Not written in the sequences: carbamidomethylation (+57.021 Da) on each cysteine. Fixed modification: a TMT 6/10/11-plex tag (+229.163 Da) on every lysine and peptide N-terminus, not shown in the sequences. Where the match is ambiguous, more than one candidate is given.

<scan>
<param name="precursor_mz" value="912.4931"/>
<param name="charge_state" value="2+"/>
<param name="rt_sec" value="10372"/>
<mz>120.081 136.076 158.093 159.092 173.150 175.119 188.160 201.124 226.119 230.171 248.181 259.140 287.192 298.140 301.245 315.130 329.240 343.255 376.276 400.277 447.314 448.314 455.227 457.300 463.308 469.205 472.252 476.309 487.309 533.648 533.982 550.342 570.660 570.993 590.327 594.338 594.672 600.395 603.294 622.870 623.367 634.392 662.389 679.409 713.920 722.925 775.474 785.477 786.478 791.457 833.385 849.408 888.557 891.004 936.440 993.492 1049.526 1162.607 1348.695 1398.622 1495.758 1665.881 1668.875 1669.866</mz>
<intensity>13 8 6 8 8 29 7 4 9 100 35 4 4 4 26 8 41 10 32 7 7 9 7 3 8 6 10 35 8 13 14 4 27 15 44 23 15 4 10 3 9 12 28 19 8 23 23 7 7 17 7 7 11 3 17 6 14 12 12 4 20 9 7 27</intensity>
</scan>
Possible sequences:
1. VFWLLSGSDSQVTR, near certain
Mass error: -3.5 ppm
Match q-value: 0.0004
From protein: Threonine synthase-like 2 (THNSL2, Q86YJ6)
Protein positions: 325-338
Annotated peaks: F immonium (120.081), y1-NH3 (158.093), W immonium (159.092), y1 (175.119), intact tag (230.171), y2-NH3 (259.140), a1 (301.245), b1 (329.240), a2 (448.314), b2 (476.309), y5 (590.327), a3 (634.392), b3 (662.389), b4 (775.474), y8 (849.408), b5 (888.557), y9 (936.440), y10 (1049.526), y11 (1162.607), y12 (1348.695), y13 (1495.758)

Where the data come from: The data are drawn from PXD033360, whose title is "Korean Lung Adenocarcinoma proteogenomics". The sample material stems from Homo sapiens. The sample: material: lung tissue; clinical group: never-smoker lung adenocarcinoma without EGFR or ALK alteration; extract: tryptic peptides, high-pH reversed-phase fraction, global proteome; fraction: 8. Proteolysis: trypsin. Instrument: Q Exactive (fragmentation by HCD).